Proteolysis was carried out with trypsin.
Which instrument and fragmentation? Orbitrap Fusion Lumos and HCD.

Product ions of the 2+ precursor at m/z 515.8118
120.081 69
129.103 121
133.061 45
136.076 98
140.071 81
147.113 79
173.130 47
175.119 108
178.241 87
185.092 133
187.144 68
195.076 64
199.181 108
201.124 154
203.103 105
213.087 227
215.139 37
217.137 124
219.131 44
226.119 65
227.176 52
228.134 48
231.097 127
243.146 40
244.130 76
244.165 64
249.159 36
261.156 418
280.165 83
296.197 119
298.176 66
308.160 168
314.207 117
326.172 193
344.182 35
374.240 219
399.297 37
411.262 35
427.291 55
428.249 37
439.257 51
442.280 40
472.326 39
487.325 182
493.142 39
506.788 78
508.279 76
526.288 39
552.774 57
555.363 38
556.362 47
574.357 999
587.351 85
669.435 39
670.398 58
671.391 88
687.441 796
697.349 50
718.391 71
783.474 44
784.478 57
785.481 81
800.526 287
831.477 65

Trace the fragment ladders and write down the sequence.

For precursor m/z 515.8118 and charge 2+: neutral mass 1029.609 Da.

The y series goes from the C-terminus, and its starting value is water plus a proton (19.018):
y1 147.113: +128.095 = K
y2 261.156: +114.043 = N
y3 374.240: +113.084 = L/I
y4 487.325: +113.085 = L/I
y5 574.357: +87.032 = S
y6 687.441: +113.084 = L/I
y7 800.526: +113.085 = L/I
Gap between the last y ion and the whole peptide (MH+): 230.09 = possibly E + T, or M + V

With a proton (1.007) as the starting point, the b ladder from the N-terminus reads:
b2 231.097: +230.090 = possibly E + T, or M + V
b3 344.182: +113.085 = L/I

What the steps support is (230.090 Da)LLSLLNK; they leave the rest open. Any L could be I.

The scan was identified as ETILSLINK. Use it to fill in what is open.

The gap of 230.090 is ET, calculated 230.090.
Total: 1029.607 Da calculated, 1029.609 Da from the precursor.

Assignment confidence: confident, 99%
Ions assigned: 129.103 y1-18, 147.113 y1, 173.130 int(LS-28), 187.144 int(TI-28), 199.181 int(IL-28), 201.124 int(LS), 203.103 a2, 213.087 b2-18, 215.139 int(TI), 227.176 int(IL), 228.134 int(IN), 231.097 b2, 243.146 y2-18, 244.130 y2-17, 244.165 y4(2+), 261.156 y2, 296.197 int(ILS-18), 314.207 int(ILS), 326.172 b3-18, 344.182 b3, 374.240 y3, 427.291 int(ILSL), 428.249 int(SLIN), 439.257 b4-18, 487.325 y4, 526.288 b5-18, 574.357 y5, 669.435 y6-18, 687.441 y6, 800.526 y7